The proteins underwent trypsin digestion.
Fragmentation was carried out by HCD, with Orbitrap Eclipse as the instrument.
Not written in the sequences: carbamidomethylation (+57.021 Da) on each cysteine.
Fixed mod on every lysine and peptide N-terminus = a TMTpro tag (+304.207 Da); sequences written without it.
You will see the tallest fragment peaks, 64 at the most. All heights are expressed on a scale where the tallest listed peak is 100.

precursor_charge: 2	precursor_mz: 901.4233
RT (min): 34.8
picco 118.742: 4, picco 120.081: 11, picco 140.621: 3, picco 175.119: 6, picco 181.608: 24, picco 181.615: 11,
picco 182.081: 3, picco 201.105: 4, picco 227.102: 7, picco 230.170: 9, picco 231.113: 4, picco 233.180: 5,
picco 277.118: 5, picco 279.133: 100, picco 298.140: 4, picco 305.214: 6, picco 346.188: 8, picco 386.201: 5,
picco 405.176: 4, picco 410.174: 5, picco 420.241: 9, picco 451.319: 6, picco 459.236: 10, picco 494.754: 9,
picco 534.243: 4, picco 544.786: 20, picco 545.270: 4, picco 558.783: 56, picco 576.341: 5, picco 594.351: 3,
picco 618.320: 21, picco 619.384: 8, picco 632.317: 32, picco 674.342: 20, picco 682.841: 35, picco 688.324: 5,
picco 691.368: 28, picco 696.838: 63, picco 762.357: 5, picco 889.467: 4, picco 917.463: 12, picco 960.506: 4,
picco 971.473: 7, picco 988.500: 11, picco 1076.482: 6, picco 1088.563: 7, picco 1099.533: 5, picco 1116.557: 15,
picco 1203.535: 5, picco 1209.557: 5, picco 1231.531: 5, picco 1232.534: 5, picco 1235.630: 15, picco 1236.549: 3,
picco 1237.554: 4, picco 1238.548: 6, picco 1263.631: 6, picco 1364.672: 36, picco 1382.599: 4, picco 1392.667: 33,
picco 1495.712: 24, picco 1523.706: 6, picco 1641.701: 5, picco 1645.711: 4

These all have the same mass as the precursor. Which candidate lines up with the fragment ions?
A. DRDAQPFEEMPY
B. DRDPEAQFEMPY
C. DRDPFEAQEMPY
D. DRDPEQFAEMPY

Answer B: DRDPEAQFEMPY.

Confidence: secure
Peak labels:
182.081 → y1
279.133 → y2
410.174 → y3
1382.599 → y11
420.241 → b1
576.341 → b2
691.368 → b3
917.463 → b5
988.500 → b6
494.754 → b6 2+
1116.557 → b7
558.783 → b7 2+
1263.631 → b8
632.317 → b8 2+
1392.667 → b9
696.838 → b9 2+
1523.706 → b10
762.357 → b10 2+
674.342 → b3-NH3
971.473 → b6-NH3
1099.533 → b7-NH3
688.324 → b9-NH3 2+
889.467 → a5
960.506 → a6
1088.563 → a7
1235.630 → a8
1364.672 → a9
1495.712 → a10
227.102 → int. PE
277.118 → int. FE
298.140 → int. PEA
405.176 → int. QFE
120.081 → Imm-F
305.214 → tag ion